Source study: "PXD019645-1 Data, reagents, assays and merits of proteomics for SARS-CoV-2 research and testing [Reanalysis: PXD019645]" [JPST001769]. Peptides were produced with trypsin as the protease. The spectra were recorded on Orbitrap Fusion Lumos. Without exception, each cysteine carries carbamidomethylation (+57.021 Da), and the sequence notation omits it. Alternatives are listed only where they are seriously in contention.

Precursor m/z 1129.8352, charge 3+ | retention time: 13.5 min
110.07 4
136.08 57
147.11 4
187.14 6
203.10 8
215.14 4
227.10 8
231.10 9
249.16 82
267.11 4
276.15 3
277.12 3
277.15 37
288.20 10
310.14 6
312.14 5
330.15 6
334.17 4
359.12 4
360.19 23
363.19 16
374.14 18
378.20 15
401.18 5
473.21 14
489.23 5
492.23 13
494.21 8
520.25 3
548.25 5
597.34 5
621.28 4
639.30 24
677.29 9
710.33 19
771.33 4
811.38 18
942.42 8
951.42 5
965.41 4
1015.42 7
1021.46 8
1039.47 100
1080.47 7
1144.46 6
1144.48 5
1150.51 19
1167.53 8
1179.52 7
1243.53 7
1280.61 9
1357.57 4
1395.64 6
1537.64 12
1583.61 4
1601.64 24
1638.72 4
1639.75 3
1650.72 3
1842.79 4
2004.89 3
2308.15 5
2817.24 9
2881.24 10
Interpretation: YITEPEM[Oxidation]VFEEHEVNEDIQPMTAFESEK [99%]
Modified residues: oxidation on M7; Calculated mass: 3386.4847 Da; Precursor mass error: -0.3 ppm; Bonds covered: 16 of 27; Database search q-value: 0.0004; Order taken from the database: Y1-I2, P5-V14, N15-E16
Peak assignments:
- y(9), 1039.47
- a(2), 249.16
- imm(Y), 136.08
- b(2), 277.15
- y(5), 639.30
- b(3)-18, 360.19
- y(6), 710.33
- y(10)-17, 1150.51
- int. PEM[Oxidation], 374.14
- y(7), 811.38
- y(3), 363.19
- b(3), 378.20
- int. PEM[Oxidation]V, 473.21
- y(4), 492.23
- y(24), 2881.24
- y(11), 1280.61
- y(24)-64, 2817.24
- int. TE, 231.10
- int. PMTAFE, 677.29
- y(10), 1167.53
- int. EP, 227.10
- y(8), 942.42
- int. TE-28, 203.10
- y(9)-18, 1021.46
- int. PMT, 330.15
- int. IT-28, 187.14
- y(12), 1395.64
- b(4)-18, 489.23
- int. PMTAF, 548.25
- int. PMT-18, 312.14
- int. PMTA, 401.18
- y(5)-18, 621.28
- int. EH, 267.11
- int. IT, 215.14
- imm(H), 110.07
- y(14), 1638.72
- int. NED, 359.12
- y(1), 147.11
- int. FE, 277.12
- y(2), 276.15